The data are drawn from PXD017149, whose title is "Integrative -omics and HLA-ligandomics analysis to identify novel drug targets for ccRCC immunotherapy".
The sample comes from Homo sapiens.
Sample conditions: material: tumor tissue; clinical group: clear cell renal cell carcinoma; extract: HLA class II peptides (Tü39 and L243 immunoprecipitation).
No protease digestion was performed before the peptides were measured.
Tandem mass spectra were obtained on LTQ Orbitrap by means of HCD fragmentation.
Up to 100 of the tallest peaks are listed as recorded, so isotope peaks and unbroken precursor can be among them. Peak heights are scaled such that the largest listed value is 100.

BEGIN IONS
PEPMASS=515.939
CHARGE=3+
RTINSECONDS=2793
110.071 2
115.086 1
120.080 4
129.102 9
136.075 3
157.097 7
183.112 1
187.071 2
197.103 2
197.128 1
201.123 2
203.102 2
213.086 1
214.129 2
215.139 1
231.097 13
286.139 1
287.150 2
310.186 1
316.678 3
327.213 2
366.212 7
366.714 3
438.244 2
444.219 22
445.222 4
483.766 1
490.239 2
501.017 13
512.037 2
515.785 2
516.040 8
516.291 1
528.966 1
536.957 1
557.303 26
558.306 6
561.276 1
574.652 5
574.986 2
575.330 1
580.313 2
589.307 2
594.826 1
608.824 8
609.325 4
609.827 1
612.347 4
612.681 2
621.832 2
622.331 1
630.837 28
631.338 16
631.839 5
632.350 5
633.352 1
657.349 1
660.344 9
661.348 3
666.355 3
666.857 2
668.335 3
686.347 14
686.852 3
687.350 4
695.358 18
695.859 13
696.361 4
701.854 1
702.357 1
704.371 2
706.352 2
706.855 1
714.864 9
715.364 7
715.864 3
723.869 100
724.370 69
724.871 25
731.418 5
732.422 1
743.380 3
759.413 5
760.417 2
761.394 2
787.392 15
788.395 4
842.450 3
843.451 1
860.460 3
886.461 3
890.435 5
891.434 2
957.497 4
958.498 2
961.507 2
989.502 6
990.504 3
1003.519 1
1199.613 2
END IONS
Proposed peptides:
1. VGEFRAVTELGRPD, firm
Mods: none; Formula: C67H108N20O22; Bonds covered: 11 of 13; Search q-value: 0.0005; Taxon: Homo sapiens
Assigned peaks: Imm-F = 120.080, a2 = 129.102, b2 = 157.097, internal VT-H2O = 183.112, internal GE = 187.071, internal VT = 201.123, y2-H2O = 213.086, internal GR = 214.129, y2 = 231.097, b3 = 286.139, internal RAV = 327.213, y4 = 444.219, y4 iso1 = 445.222, internal GEFR = 490.239, y5 = 557.303, y5 iso1 = 558.306, b11++ = 580.313, b5 = 589.307, y11-H2O++ = 621.832, y11-H2O++ iso1 = 622.331, y11++ = 630.837, y11++ iso1 = 631.338, y11++ iso2 = 631.839, a6 = 632.350, a6 iso1 = 633.352, b6 = 660.344, b6 iso1 = 661.348, y6-H2O = 668.335, y6 = 686.347, y6 iso1 = 687.350, y12++ = 695.358, y12++ iso1 = 695.859, y12++ iso2 = 696.361, y13-H2O++ = 714.864, y13-H2O++ iso1 = 715.364, y13-H2O++ iso2 = 715.864, y13++ = 723.869, y13++ iso1 = 724.370, y13++ iso2 = 724.871, a7 = 731.418, a7 iso1 = 732.422, b7 = 759.413, b7 iso1 = 760.417, y7 = 787.392, y7 iso1 = 788.395, b8-H2O = 842.450, b8-H2O iso1 = 843.451, b8 = 860.460, y8 = 886.461, y9 = 957.497, y9 iso1 = 958.498, a9 = 961.507, b9 = 989.502, b9 iso1 = 990.504